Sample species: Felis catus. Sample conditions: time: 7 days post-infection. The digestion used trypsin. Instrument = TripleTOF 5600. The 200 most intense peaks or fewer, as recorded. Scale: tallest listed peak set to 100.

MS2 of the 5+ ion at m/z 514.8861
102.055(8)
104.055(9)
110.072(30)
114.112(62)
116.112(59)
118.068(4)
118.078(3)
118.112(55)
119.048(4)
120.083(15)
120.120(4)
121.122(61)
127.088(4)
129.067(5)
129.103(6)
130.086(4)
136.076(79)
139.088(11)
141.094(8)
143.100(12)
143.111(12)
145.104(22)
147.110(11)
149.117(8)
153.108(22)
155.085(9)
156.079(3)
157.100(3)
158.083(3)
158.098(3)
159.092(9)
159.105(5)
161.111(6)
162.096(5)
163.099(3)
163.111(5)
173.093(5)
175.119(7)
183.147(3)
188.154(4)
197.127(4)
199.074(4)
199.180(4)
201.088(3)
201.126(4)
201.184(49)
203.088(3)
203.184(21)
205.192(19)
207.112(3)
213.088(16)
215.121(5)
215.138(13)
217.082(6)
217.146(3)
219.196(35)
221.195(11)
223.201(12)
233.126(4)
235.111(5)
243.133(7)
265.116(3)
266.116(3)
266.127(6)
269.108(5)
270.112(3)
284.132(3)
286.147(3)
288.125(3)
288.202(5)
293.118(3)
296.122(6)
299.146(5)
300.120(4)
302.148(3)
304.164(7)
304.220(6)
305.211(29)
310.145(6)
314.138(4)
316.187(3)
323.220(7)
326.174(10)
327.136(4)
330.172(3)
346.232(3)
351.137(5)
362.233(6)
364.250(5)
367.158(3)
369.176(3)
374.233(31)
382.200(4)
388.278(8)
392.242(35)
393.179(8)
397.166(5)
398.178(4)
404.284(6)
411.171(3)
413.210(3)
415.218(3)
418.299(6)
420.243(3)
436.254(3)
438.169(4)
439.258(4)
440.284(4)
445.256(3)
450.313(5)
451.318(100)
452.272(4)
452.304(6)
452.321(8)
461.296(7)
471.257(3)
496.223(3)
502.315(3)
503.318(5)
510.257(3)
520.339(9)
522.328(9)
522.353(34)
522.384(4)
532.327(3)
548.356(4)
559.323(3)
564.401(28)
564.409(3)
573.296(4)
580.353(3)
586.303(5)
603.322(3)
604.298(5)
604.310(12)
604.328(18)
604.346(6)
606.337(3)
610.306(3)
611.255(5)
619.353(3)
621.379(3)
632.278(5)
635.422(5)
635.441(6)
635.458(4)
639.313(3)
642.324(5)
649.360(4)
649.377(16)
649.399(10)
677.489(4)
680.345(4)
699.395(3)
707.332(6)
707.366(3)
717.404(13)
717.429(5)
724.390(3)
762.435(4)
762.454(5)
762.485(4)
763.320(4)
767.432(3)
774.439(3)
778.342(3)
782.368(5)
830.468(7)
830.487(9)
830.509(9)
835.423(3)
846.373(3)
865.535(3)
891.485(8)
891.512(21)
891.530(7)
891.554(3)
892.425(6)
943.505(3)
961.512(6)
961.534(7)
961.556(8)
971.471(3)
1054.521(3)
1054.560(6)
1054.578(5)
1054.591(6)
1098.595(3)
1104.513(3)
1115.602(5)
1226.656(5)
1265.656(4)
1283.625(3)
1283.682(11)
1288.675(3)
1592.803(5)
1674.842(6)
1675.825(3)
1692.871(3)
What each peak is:
ion	m/z
y1 +K[iTRAQ8plex]	451.32
y2 +I	564.40
y3 +I	677.49
b1 +[iTRAQ8plex]-S	392.24
b3 +PD	604.33
b4 +L	717.40
b5 +L	830.49
b6 +M	961.53
b7 +H	1098.60
b8 +Q	1226.66
b9 +G	1283.68
b12 +PPD	1592.80
b3-H2O	586.30
b4-H2O	699.40
b6-H2O	943.51
b9-H2O	1265.66
b13-H2O	1675.83
a1	364.25
a2	461.30
GPPD internal	367.16
MHQ internal	397.17
TAEI internal	415.22
PDLL internal	439.26
Imm-E	102.06
Imm-M	104.06
Imm-H	110.07
whole tag	305.21
reporter	114.11
reporter	116.11
reporter	118.11
reporter	120.12
reporter	121.12
y1 isotope	452.32
Peptide: [iTRAQ8plex]-SPDLLMHQGPPDTAEIIK[iTRAQ8plex] (prob. 99%)
Elemental formula: C100[13C]14H188N28[15N]2O34S
Error: -3.7 ppm
Intensity explained: 35%
Cleavages seen: 12 of 17
Protein: Alpha-ketoglutarate dehydrogenase subunit 4 (KGD4, A0ABI7XYJ1)
Observed mass: 2569.394 Da